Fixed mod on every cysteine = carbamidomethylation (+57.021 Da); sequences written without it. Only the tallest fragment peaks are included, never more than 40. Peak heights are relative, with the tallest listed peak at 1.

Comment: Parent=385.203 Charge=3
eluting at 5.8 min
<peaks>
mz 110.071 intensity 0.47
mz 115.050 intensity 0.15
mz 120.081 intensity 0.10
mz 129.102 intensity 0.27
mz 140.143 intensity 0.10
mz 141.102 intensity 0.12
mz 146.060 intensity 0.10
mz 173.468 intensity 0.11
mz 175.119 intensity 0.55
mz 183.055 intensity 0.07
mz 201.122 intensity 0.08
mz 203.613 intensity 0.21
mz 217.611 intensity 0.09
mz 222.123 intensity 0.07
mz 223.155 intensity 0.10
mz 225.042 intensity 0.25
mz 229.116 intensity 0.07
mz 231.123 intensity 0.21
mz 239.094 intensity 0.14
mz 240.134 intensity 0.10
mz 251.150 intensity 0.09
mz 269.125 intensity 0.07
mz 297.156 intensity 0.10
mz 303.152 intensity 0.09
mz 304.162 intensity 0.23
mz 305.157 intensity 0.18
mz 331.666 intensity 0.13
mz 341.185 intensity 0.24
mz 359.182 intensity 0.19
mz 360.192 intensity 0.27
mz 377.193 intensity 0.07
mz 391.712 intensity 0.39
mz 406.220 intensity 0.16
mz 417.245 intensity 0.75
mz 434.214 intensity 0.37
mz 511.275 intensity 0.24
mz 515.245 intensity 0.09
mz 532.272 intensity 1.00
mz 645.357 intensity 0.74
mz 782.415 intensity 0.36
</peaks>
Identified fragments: 175.119 (y1 +R) | 304.162 (y2 +E) | 417.245 (y3 +L) | 532.272 (y4 +D) | 645.357 (y5 +L) | 782.415 (y6 +H) | 391.712 (y6++) | 515.245 (y4-NH3) | 303.152 (b4-NH3++) | 201.122 (internal LD-CO) | 223.155 (internal HL-CO) | 229.116 (internal LD) | 251.150 (internal HL) | 110.071 (imm(H))
Proposed sequence: EK[GG]HLDLER (confidence 99%)
Modified residues: a diglycine remnant of ubiquitin on K2
Elemental formula: C48H80N16O17
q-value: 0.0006
Source protein: Adenosine kinase (Adk, P55264)
Protein's organism: Mus musculus
Neutral mass: 1152.587 Da

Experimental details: Species of origin: Mus musculus. The sample: material: liver tissue; health: hepatocellular carcinoma. Proteins were proteolysed with trypsin. The measurements used Orbitrap Fusion as the mass spectrometer and HCD for fragmentation.